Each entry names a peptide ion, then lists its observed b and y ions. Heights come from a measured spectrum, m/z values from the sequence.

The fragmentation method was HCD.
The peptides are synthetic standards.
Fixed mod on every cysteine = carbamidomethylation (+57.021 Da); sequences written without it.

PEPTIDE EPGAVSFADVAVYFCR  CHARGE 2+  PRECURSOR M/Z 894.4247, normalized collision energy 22
335.150|11% <y2+>;482.218|27% <y3+>;645.281|75% <y4+>;717.348|9% <y12++>;744.350|32% <y5+>;759.367|41% <b8+>;
815.387|46% <y6+>;914.455|10% <y7+>;1029.482|33% <y8+>;1100.519|42% <y9+>;1247.588|43% <y10+>;1334.620|100% <y11+>;
1433.688|23% <y12+>

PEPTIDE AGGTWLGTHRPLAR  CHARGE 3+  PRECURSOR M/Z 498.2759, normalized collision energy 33
129.066|16% <b2+>;175.119|11% <y1+>;186.087|7% <b3+>;228.650|1% <y4++>;246.156|1% <y2+>;287.135|6% <b4+>;
306.701|2% <y5++>;375.230|5% <y6++>;425.754|5% <y7++>;454.265|84% <y8++>;456.293|10% <y4+>;473.214|1% <b5+>;
510.807|96% <y9++>;603.846|100% <y10++>;654.370|19% <y11++>;682.881|44% <y12++>;711.392|66% <y13++>;907.522|1% <y8+>;
1247.664|1% <b12+>

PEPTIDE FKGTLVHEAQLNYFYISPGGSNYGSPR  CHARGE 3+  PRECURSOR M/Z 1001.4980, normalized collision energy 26
175.119|1% <y1+>;272.172|4% <y2+>;276.171|3% <b2+>;359.204|1% <y3+>;416.225|4% <y4+>;496.233|37% <y10++>;
539.749|18% <y11++>;547.324|1% <b5+>;556.298|3% <b10++>;579.289|3% <y5+>;612.840|3% <b11++>;646.392|5% <b6+>;
669.862|13% <b12++>;677.823|1% <y13++>;693.331|3% <y6+>;751.394|30% <b13++>;780.363|3% <y7+>;783.451|2% <b7+>;
824.928|37% <b14++>;837.385|5% <y8+>;894.406|11% <y9+>;906.459|49% <b15++>;912.494|3% <b8+>;963.001|30% <b16++>;
983.531|4% <b9+>;991.459|100% <y10+>;1006.517|26% <b17++>;1055.044|1% <b18++>;1078.491|75% <y11+>;1111.589|3% <b10+>;
1179.051|2% <y21++>;1191.575|29% <y12+>;1224.674|4% <b11+>;1338.716|3% <b12+>;1354.639|17% <y13+>;1364.162|1% <y25++>;
1501.707|8% <y14+>;1648.848|4% <b14+>;1664.770|1% <y15+>;1811.911|2% <b15+>

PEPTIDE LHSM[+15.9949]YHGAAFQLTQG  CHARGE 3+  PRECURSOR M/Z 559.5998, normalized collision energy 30
204.098|27% <y2+>;251.150|29% <b2+>;305.146|11% <y3+>;338.182|2% <b3+>;421.684|3% <b7++>;457.203|11% <b8++>;
485.218|3% <b4+>;492.721|40% <b9++>;566.256|46% <b10++>;630.285|100% <b11++>;686.827|15% <b12++>;785.340|4% <b6+>;
913.398|4% <b8+>;984.436|5% <b9+>;1131.504|8% <b10+>

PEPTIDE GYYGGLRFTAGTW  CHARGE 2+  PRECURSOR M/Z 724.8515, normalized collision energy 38
205.097|100% <y1+>;221.092|27% <b2+>;306.145|29% <y2+>;363.166|1% <y3+>;384.155|4% <b3+>;441.177|2% <b4+>;
476.256|1% <y8++>;498.198|2% <b5+>;611.282|2% <b6+>;767.383|14% <b7+>;838.421|13% <y7+>;914.452|3% <b8+>;
951.505|5% <y8+>;1008.526|12% <y9+>;1015.500|7% <b9+>;1065.548|48% <y10+>;1086.537|6% <b10+>;1143.558|14% <b11+>;
1228.611|22% <y11+>;1244.606|4% <b12+>

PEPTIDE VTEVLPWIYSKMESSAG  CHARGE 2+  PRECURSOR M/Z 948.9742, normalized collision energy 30
147.076|6% <y2+>;201.123|22% <b2+>;234.108|3% <y3+>;321.140|2% <y4+>;330.166|100% <b3+>;429.234|48% <b4+>;
542.318|10% <b5+>;581.224|1% <y6+>;639.371|1% <b6+>;678.319|5% <y12++>;709.319|14% <y7+>;734.861|1% <y13++>;
796.351|17% <y8+>;825.451|4% <b7+>;959.414|21% <y9+>;1072.498|11% <y10+>;1188.630|2% <b10+>;1258.577|4% <y11+>;
1355.630|48% <y12+>;1447.765|1% <b12+>;1468.714|6% <y13+>;1576.808|1% <b13+>